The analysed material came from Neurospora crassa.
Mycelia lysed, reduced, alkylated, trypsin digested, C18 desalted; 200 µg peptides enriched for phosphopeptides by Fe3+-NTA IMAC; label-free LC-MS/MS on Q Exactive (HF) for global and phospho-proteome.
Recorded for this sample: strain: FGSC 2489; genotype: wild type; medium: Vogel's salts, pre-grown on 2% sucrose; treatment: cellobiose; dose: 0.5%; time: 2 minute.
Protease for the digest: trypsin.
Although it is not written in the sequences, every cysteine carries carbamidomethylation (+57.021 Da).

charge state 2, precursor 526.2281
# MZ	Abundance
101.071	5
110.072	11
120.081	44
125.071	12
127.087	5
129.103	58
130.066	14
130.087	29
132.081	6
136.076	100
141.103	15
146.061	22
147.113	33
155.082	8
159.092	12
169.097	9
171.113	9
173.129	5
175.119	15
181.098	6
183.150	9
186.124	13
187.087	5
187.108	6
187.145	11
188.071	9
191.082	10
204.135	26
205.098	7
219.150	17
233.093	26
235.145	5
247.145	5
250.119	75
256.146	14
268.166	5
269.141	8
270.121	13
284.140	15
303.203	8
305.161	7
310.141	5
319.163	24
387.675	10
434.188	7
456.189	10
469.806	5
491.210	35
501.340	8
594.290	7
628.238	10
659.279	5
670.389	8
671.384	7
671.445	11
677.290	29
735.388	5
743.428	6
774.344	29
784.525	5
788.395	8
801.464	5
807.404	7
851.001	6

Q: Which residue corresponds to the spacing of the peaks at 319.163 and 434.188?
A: The spacing of 115.025 matches aspartate (D), whose residue mass is 115.027.

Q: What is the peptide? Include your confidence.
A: NYPWGDGDK
Estimated probability: 0.98

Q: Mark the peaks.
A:
mz,ion
136.076,imm Y
250.119,a2
129.103,y1-H2O
491.210,y5
147.113,y1
677.290,y6
130.087,y1-NH3
774.344,y7
319.163,y3
284.140,internal PW
256.146,internal PW-CO
159.092,imm W
387.675,y7²⁺
456.189,internal PWGD
628.238,internal PWGDGD
434.188,y4
659.279,y6-H2O

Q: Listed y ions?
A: y1, y3, y4, y5, y6 and y7.

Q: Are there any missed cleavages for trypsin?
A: No missed sites.